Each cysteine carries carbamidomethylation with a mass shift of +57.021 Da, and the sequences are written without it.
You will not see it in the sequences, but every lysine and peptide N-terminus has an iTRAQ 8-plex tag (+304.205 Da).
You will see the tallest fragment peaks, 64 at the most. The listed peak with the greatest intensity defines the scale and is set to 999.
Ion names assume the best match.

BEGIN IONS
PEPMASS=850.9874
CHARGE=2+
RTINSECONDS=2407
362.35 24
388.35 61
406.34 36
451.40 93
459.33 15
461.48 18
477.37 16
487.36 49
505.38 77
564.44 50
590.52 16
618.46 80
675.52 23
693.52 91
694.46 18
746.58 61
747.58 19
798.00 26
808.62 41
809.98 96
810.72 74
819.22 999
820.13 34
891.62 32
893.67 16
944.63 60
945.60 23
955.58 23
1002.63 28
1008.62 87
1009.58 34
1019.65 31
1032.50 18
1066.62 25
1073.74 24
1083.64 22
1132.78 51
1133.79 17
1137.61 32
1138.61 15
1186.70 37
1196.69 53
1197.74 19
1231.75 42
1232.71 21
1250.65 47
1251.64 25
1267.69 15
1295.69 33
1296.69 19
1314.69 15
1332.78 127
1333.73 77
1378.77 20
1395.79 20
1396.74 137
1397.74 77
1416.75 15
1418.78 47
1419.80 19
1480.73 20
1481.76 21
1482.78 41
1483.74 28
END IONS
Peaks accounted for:
451.40  y1
564.44  y2
693.52  y3
808.62  y4
955.58  y5
1083.64  y6
1196.69  y7
1295.69  y8
406.34  b1
505.38  b2
618.46  b3
746.58  b4
1008.62  b6
1137.61  b7
1250.65  b8
675.52  y3-18
1066.62  y6-17
487.36  b2-18
477.37  a2
694.46  y3 M+1
747.58  b4 M+1
1009.58  b6 M+1
1138.61  b7 M+1
1197.74  y7 M+1
1251.64  b8 M+1
1296.69  y8 M+1
Rank 1: TVLQM(ox)DELK - confident, 99%
Elemental formula: C60[13C]14H129N17[15N]2O23S
Precursor error: -2.2 ppm
Intensity explained: 31%
Order not shown by the fragments: none

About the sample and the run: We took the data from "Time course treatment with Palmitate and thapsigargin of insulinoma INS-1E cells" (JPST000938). The sample was obtained from Rattus rattus. Recorded for this sample: material: INS-1E insulinoma cells; strain: INS-1E. Enzymatic digestion was performed using trypsin. Instrument and fragmentation method: LTQ Orbitrap Velos, CID. Fragment m/z values are accurate only to about 0.5.